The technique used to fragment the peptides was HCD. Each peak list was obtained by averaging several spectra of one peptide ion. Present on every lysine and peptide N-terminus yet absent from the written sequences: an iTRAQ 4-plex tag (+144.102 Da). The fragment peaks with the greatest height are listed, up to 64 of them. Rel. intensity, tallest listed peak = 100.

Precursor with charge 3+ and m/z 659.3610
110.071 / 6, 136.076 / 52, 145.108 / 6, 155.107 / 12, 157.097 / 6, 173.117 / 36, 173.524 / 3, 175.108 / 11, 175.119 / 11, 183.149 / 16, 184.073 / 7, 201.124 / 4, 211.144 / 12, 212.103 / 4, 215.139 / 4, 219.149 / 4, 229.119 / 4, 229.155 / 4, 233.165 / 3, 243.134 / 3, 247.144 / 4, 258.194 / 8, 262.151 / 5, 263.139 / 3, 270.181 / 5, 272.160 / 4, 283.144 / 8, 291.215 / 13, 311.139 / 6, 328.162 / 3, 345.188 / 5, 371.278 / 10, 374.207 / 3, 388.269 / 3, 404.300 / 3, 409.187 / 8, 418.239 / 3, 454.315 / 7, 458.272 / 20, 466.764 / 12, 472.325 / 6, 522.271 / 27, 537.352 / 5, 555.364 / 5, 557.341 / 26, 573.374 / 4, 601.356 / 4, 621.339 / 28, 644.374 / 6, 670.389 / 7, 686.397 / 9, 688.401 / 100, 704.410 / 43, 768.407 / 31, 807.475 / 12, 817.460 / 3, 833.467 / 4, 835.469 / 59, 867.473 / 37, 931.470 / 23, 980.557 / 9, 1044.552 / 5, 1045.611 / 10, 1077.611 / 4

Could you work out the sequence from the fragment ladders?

Given a precursor m/z of 659.3610 and a charge of 3+, the neutral mass equals 1975.061 Da.

y series, read from the C-terminus, beginning at water plus a proton (19.018):
y1 175.119: +156.101 = R
y2 262.151: +87.032 = S
y3 409.187: +147.036 = M(+15.99)
y4 522.271: +113.084 = L/I
y5 621.339: +99.068 = V
y6 768.407: +147.068 = F
y7 931.470: +163.063 = Y
y8 1044.552: +113.082 = L/I
Difference between MH+ and the last y ion: 931.52 = a gap, left open

b ladder, read from the N-terminal end, beginning with a proton (1.007):
b1 258.194: +257.187 = L/I with the terminal +144.10
b2 371.278: +113.084 = L/I
b3 472.325: +101.047 = T
b4 573.374: +101.049 = T
b5 688.401: +115.027 = D
b6 835.469: +147.068 = F
b8 1045.611: +210.142 = a mass that would fit L/I + P

Given the precursor mass, the b ion at 835.469 and the y ion at 1044.552 break bonds that are 97.05 apart: P

The matched sequence, IITTDFPLYFVIM[Oxidation]SR, has a theoretical mass of 1975.061 Da. Telling L from I takes more than these masses.

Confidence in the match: 99%
Fragment ions: {"b5+": 688.40, "b6+": 835.47, "immonium Y": 136.08, "y6-CH4SO+": 704.41, "y7-CH4SO+": 867.47, "y6+": 768.41, "y5+": 621.34, "y4+": 522.27, "y5-CH4SO+": 557.34, "y7+": 931.47, "y4-CH4SO+": 458.27, "internal-PL-CO": 183.15, "internal-PL": 211.14, "a6+": 807.48, "y1+": 175.12, "b8+": 1045.61, "b2+": 371.28, "y8-CH4SO+": 980.56, "internal-YF-CO": 283.14, "y3+": 409.19, "b1+": 258.19, "b5-H2O+": 670.39, "b3-H2O+": 454.32, "tag ion": 145.11, "b3+": 472.33, "internal-YF": 311.14, "y3-CH4SO+": 345.19, "y2+": 262.15, "b4-H2O+": 555.36, "y8+": 1044.55, "b4+": 573.37, "internal-IT": 215.14, "internal-FV-CO": 219.15, "y9-CH4SO+": 1077.61, "internal-FV": 247.14, "internal-PLY": 374.21, "b6-H2O+": 817.46}